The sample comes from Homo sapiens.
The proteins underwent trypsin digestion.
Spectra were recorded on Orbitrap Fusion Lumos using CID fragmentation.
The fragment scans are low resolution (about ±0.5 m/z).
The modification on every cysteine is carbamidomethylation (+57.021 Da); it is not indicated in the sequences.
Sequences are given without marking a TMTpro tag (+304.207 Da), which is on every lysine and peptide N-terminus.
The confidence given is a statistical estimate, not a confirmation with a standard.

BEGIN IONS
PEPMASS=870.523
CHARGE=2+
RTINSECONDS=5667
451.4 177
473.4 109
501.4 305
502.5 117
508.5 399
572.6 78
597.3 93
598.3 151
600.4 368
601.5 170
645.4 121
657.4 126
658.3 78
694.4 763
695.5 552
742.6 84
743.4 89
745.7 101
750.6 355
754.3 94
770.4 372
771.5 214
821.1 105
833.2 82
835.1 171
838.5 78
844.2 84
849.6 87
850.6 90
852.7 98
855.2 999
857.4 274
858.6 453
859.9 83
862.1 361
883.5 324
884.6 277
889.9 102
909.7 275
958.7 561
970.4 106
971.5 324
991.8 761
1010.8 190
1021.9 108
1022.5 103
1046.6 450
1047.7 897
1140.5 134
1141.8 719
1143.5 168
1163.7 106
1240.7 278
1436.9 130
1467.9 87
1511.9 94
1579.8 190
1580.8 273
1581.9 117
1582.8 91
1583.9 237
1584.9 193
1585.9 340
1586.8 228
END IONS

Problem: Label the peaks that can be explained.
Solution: 597.3 [y5]; 694.4 [y6 +P]; 857.4 [y7 +Y]; 970.4 [y8 +I]; 1140.5 [y10 +GI]; 501.4 [b2 +PV]; 600.4 [b3 +V]; 657.4 [b4 +G]; 770.4 [b5 +I]; 883.5 [b6 +I]; 1046.6 [b7 +Y]; 1240.7 [b9 +PP]; 473.4 [a2]; 742.6 [a5]; 502.5 [b2 isotope]; 601.5 [b3 isotope]; 771.5 [b5 isotope]

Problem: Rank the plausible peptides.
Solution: PVVGIIYPPPEVR, almost certain, 99%